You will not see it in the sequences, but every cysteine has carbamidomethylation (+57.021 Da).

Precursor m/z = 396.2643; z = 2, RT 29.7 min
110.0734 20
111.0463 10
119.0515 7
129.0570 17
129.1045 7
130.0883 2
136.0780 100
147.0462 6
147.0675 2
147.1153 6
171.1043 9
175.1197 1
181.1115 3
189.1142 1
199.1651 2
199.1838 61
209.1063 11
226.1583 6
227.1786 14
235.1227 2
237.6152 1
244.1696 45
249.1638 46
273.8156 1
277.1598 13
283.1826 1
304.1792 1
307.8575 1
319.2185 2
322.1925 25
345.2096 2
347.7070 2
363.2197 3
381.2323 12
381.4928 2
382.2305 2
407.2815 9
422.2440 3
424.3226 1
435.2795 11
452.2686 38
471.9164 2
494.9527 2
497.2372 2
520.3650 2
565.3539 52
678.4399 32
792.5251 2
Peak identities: y1 +K (147.1153) | y2 +P (244.1696) | y3 +H (381.2323) | y4 +A (452.2686) | y5 +I (565.3539) | y5++ (283.1826) | y6 +L (678.4399) | b2 +LL (227.1786) | y1-H2O (129.1045) | y1-NH3 (130.0883) | y2-H2O (226.1583) | y3-H2O (363.2197) | a2 (199.1838) | internal-AH-CO (181.1115) | internal-AH (209.1063) | internal-HP (235.1227) | internal-IAH (322.1925) | internal-LIAH (435.2795) | imm(H) (110.0734)
Plausible peptides:
#1 LLIAHPK 99%
Precursor error: +9.5 ppm; Intensity explained: 58%; Source protein: G-protein coupled receptor 84 (GPR84, Q9NQS5); Location: 120-126; Observed mass: 790.514 Da; Stretches of unproven order: none

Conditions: The sample is from Homo sapiens. The fragmentation method was HCD.